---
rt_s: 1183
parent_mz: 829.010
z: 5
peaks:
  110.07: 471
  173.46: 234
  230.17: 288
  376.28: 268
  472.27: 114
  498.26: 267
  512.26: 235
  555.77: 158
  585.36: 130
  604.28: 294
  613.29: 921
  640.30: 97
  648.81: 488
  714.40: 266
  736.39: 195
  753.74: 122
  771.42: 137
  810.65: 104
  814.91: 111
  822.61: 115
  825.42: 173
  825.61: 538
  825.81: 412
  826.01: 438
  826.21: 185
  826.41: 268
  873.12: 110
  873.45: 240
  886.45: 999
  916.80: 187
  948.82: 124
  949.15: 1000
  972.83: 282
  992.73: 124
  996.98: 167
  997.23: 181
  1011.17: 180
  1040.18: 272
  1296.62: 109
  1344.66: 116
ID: [TMT6plex]-QNLEGDHSDAPMETETSFK[TMT6plex]NENK[TMT6plex]DNMDK[TMT6plex]
Certainty: fairly high, 90%
Theoretical neutral mass: 4140.0187 Da
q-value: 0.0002
Protein: Heat shock 70 kDa protein 4L (HSPA4L, O95757)
Position in protein: 501-528
Protein's organism: Homo sapiens
Precursor neutral mass: 4140.014 Da
Peak labels: y(1)+ (376.28); y(4)+ (736.39); y(16)+++ (873.12); y(17)+++ (916.80); y(18)+++ (949.15); y(19)+++ (972.83); y(20)+++ (1011.17); y(21)+++ (1040.18); b(2)+ (472.27); b(3)+ (585.36); b(4)+ (714.40); b(5)+ (771.42); b(6)+ (886.45); b(7)++ (512.26); b(8)++ (555.77); b(9)++ (613.29); b(10)++ (648.81); b(9)-H2O++ (604.28); parent-H2O^5 (825.42); parent-NH3^5 (825.61); immonium H (110.07); tag ion (230.17); parent-NH3^5 isotope (825.81); parent-NH3^5 2nd isotope (826.01); parent-NH3^5 3rd isotope (826.21); y(16)+++ isotope (873.45)

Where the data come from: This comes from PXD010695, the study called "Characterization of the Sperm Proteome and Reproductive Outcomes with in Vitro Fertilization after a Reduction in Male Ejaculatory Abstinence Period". The material is from Homo sapiens. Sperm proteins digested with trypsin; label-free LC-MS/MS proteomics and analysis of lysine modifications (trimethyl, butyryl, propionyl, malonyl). Conditions of this sample: material: sperm from semen; clinical group: normal. Enzyme used for proteolysis: trypsin. Fragment spectra were generated by HCD and measured on Orbitrap Fusion.